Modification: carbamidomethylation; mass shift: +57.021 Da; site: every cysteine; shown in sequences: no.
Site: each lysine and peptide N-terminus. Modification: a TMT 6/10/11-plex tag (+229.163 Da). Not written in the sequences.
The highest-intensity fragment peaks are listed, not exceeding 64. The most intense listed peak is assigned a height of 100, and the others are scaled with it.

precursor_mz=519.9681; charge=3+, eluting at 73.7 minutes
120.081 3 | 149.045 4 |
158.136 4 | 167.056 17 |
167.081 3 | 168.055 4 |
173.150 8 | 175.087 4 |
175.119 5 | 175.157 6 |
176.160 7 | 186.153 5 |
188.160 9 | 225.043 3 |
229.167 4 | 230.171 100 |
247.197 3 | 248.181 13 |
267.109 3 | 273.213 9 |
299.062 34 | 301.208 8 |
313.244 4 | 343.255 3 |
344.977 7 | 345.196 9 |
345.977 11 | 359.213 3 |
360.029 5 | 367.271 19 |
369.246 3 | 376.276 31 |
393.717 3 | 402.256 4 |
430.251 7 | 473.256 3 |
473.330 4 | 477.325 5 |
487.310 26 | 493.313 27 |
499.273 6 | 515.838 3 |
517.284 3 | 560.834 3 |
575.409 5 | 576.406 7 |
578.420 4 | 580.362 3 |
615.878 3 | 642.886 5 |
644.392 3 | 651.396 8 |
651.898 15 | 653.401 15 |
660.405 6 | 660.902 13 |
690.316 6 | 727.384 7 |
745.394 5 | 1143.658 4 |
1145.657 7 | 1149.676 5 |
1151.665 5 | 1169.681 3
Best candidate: AES(+79.97)IDKK (almost certain)
Modified residues: phosphorylation on S3; Bonds covered: 4 of 6; From protein: Charged multivesicular body protein 5 (Chmp5, Q9D7S9); Protein's organism: Mus musculus; Neutral mass: 1556.882 Da; Stretches of unproven order: S3-D5
Explained peaks:
230.171,cleaved tag
376.276,y1
487.310,precursor-H3PO4^3
367.271,y2^2
273.213,a1
301.208,b1
430.251,b2
727.384,b5-H3PO4
499.273,b3-H3PO4
402.256,a2
515.838,y5-H3PO4^2
580.362,y6-H3PO4^2

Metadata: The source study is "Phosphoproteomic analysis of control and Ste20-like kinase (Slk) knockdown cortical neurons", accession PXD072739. Sample source (organism): Mus musculus. The sample: material: cultured cortical neurons; time: 14-15 days in vitro; medium: Basal Medium Eagle with B-27, FBS, glucose, L-glutamine; extract: phosphopeptide enrichment; mixed conditions: control vector (channels 126-128C) and Slk knockdown shRNA (channels 129N-131). The digestion used trypsin. Setup: Q Exactive, HCD.